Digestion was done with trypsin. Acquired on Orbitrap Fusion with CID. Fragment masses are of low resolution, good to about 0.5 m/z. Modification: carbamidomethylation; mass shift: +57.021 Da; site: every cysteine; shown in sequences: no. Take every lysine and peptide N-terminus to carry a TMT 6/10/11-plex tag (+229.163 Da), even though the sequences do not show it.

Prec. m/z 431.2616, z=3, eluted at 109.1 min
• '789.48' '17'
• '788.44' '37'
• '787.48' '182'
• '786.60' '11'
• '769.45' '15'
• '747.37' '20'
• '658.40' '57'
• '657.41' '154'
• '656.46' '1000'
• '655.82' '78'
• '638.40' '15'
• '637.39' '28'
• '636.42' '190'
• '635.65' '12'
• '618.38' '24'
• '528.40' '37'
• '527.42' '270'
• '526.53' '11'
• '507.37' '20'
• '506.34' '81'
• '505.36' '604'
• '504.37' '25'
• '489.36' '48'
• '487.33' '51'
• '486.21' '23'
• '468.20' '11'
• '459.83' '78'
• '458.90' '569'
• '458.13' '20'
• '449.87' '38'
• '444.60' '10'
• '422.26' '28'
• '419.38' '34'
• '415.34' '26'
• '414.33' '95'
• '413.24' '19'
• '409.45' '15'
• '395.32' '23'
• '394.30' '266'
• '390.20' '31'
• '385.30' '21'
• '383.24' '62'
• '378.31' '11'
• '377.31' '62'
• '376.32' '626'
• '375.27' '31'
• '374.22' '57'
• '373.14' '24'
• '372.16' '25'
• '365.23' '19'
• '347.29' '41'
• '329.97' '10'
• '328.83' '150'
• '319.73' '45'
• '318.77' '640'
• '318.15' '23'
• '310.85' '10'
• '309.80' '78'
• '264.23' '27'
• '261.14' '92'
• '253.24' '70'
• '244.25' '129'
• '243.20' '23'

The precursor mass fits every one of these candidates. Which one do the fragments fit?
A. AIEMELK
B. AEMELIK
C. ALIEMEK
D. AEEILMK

ALIEMEK, listed as C. Ion types: b and y; matched: 6 for A, 2 for B, 10 for C and 3 for D.

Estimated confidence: confident, 99%
Identified fragments: 376.32 -> y1; 505.36 -> y2; 636.42 -> y3; 318.77 -> y3++; 383.24 -> y4++; 414.33 -> b2; 527.42 -> b3; 656.46 -> b4; 328.83 -> b4++; 787.48 -> b5; 394.30 -> b5++; 458.90 -> b6++; 618.38 -> y3-H2O; 377.31 -> y1 M+1; 415.34 -> b2 M+1; 506.34 -> y2 M+1; 528.40 -> b3 M+1; 637.39 -> y3 M+1; 657.41 -> b4 M+1; 788.44 -> b5 M+1